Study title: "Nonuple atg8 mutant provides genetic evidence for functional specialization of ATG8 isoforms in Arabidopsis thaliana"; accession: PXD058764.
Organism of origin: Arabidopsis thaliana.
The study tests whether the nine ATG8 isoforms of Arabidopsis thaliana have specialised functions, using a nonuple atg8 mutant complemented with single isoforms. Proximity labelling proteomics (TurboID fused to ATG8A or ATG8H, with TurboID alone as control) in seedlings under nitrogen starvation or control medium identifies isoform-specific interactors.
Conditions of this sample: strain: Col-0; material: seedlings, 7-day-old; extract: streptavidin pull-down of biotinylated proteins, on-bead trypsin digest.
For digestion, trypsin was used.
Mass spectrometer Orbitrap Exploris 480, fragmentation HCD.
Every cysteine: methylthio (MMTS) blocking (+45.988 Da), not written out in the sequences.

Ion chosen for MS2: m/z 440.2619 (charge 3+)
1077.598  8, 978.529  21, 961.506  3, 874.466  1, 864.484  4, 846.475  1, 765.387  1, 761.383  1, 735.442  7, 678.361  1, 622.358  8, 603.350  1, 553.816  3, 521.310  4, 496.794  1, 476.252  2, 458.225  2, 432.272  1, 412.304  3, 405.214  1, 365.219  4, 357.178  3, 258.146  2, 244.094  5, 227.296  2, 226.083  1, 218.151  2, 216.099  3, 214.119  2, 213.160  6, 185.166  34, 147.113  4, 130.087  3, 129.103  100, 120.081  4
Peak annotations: 147.11 = y(1) +K, 258.15 = b(2) +KE, 874.47 = b(7), 129.10 = y(1)-H2O, 130.09 = y(1)-NH3, 846.48 = a(7), 120.08 = F immonium
Top hit: KELEFVQKGLK
Reliability: 0.75
Runners-up: KPYKDTLINVK (0.05)
Neutral mass: 1317.764 Da